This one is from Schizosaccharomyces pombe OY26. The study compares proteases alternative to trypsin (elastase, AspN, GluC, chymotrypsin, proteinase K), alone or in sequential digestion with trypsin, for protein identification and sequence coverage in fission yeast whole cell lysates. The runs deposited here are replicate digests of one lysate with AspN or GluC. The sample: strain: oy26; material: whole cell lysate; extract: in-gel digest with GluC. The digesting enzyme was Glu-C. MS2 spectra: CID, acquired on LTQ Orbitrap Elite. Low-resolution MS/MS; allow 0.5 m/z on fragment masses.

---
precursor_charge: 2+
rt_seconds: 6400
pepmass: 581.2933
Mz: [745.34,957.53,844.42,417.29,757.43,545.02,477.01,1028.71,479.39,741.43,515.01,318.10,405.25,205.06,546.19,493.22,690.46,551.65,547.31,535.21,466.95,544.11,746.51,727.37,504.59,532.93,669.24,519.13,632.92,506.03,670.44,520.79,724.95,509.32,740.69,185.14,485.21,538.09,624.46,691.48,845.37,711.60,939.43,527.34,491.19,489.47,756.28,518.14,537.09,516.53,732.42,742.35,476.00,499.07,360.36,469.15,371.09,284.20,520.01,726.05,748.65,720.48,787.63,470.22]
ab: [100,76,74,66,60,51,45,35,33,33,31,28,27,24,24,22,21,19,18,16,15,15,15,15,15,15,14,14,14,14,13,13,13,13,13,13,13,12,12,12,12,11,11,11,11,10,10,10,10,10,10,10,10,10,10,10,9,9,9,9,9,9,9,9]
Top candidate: GLFSPNEVIAD
Reliability: 99%
Molecular formula: C52H80N12O18; Calculated monoisotopic mass: 1160.5714 Da; Precursor error: +0.6 ppm; Matched intensity: 39%; Protein: Uncharacterized protein P11E10.01 (SPAP11E10.01, Q9HDZ0); Residues: 271-281; Organism: Schizosaccharomyces pombe; Observed mass: 1160.572 Da; Order taken from the database: G1-F3, P5-E7, V8-I9, A10-D11
Ions assigned: y2 +AD 205.06, y4 +VI 417.29, y7 +PNE 757.43, y8 +S 844.42, b4 405.25, b7 +PNE 745.34, b9 +VI 957.53, b7-H2O 727.37, b9-H2O 939.43, y3 or b3 318.10, b7 iso1 746.51, y8 iso1 845.37